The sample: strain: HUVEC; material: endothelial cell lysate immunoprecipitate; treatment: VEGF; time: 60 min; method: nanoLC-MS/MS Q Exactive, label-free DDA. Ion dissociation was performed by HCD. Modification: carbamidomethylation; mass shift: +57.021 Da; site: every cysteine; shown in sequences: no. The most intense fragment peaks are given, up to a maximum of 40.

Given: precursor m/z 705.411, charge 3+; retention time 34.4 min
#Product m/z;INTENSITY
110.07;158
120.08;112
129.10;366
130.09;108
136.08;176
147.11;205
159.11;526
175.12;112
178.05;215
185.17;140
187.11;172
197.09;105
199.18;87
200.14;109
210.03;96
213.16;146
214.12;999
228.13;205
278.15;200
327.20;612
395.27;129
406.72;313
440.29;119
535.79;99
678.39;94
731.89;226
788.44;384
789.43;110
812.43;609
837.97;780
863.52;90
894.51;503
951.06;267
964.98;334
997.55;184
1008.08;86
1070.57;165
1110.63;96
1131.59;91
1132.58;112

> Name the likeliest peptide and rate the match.
VNLIVLSQHLGKPPEVTNR (confidence 99%)

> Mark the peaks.
110.07 (imm. H) | 175.12 (y1) | 185.17 (int. IV-CO) | 197.09 (b2-NH3) | 200.14 (int. NL-CO) | 213.16 (int. IV) | 214.12 (b2) | 228.13 (int. NL) | 327.20 (b3) | 406.72 (y7++) | 440.29 (b4) | 731.89 (y13++) | 788.44 (y14++) | 812.43 (y7) | 837.97 (y15++) | 894.51 (y16++) | 951.06 (y17++) | 997.55 (y9) | 1008.08 (y18++) | 1110.63 (y10)